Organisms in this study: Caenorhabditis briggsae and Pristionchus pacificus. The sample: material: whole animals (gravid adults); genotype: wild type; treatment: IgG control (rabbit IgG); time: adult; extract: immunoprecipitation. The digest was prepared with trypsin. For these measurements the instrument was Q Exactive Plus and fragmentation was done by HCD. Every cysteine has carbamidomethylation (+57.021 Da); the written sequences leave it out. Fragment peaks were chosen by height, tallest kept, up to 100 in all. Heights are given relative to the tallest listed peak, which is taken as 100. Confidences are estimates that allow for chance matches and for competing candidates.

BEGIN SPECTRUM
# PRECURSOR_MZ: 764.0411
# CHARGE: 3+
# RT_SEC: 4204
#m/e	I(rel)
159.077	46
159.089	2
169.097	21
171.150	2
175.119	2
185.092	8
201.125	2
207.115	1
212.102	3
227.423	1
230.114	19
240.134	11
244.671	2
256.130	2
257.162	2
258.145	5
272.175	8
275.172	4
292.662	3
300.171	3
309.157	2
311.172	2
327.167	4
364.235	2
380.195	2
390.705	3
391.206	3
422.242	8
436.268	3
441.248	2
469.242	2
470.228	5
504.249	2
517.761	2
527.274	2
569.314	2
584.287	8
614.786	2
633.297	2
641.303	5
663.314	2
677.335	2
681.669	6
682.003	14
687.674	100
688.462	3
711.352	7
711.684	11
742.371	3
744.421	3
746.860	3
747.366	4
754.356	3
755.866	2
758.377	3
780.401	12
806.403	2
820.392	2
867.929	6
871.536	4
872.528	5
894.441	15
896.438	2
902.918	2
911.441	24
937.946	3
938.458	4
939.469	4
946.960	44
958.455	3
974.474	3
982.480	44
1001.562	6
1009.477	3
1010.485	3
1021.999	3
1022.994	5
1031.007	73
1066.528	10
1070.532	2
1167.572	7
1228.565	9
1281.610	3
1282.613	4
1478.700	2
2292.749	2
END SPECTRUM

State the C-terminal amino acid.
That is lysine (K).

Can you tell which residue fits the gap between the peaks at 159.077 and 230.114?
Subtraction gives 71.037, which matches the residue mass of alanine (A) (71.037).

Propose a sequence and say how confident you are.
* SAAPAASTRPEELDNPNFFQK, 0.99

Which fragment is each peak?
687.67 y18+++, 1031.01 y18++, 159.08 b2, 946.96 y16++, 982.48 y17++, 911.44 y15++, 169.10 AP internal, 230.11 b3, 894.44 y7, 780.40 y6, 240.13 AAP internal, 711.68 y19+++ isotope, 1066.53 y19++, 422.24 y3, 711.35 y19+++, 867.93 y14++, 258.15 y2-NH3, 275.17 y2, 747.37 b15-H2O++ isotope, 938.46 y16-NH3++, 327.17 b4, 390.71 y6++, 1010.49 y8 isotope, 758.38 parent-NH3+++, 746.86 b15-H2O++, 937.95 y16-H2O++, 1022.00 y18-H2O++, 212.10 b3-H2O, 1009.48 y8, 469.24 b6, 755.87 b15++, 309.16 b4-H2O, 902.92 y15-NH3++, 380.20 b5-H2O, 311.17 AAPA internal, 569.31 y4, 441.25 a6, 257.16 y2-H2O